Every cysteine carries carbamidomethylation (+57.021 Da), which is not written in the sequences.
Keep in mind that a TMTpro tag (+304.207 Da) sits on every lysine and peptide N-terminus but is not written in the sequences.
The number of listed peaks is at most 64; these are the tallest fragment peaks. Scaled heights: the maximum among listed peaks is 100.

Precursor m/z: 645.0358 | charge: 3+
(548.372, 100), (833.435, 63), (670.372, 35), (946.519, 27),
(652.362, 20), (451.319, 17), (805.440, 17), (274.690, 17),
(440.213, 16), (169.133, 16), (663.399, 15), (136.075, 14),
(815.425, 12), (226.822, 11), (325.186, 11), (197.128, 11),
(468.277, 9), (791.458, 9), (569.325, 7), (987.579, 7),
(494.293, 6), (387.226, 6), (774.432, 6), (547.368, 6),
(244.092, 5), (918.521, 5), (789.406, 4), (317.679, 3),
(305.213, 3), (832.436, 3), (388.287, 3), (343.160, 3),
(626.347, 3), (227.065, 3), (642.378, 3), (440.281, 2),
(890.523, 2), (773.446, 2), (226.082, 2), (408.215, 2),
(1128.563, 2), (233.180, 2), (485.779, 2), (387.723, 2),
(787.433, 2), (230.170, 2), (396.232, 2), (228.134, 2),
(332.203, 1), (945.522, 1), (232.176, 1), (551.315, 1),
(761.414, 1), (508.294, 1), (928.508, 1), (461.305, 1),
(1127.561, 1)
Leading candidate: YTTYIPVQDPK
Certainty: firm
Close rivals: none found
Modified residues: only the fixed ones
Monoisotopic mass: 1932.0854 Da
Mass error: +0.1 ppm
Residues whose order the peaks leave open: none
Assigned peaks: 136.075 is immonium Y | 169.133 is int(PV-CO) | 197.128 is int(PV) | 228.134 is int(VQ) | 244.092 is int(QD) | 274.690 is y2²⁺ | 305.213 is intact tag | 325.186 is int(PVQ) | 332.203 is y3²⁺ | 343.160 is int(VQD) | 387.226 is y4-H2O²⁺ | 387.723 is y4-NH3²⁺ | 396.232 is y4²⁺ | 440.213 is int(PVQD) | 440.281 is a1 | 451.319 is y1 | 468.277 is b1 | 485.779 is y6-NH3²⁺ | 494.293 is y6²⁺ | 548.372 is y2 | 551.315 is b2-H2O | 569.325 is b2 | 642.378 is a3 | 652.362 is b3-H2O | 663.399 is y3 | 670.372 is b3 | 773.446 is y4-H2O | 774.432 is y4-NH3 | 791.458 is y4 | 805.440 is a4 | 815.425 is b4-H2O | 833.435 is b4 | 890.523 is y5 | 918.521 is a5 | 928.508 is b5-H2O | 946.519 is b5 | 987.579 is y6

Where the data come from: Cleavage enzyme: trypsin. What were the spectra measured on? Orbitrap Fusion Lumos.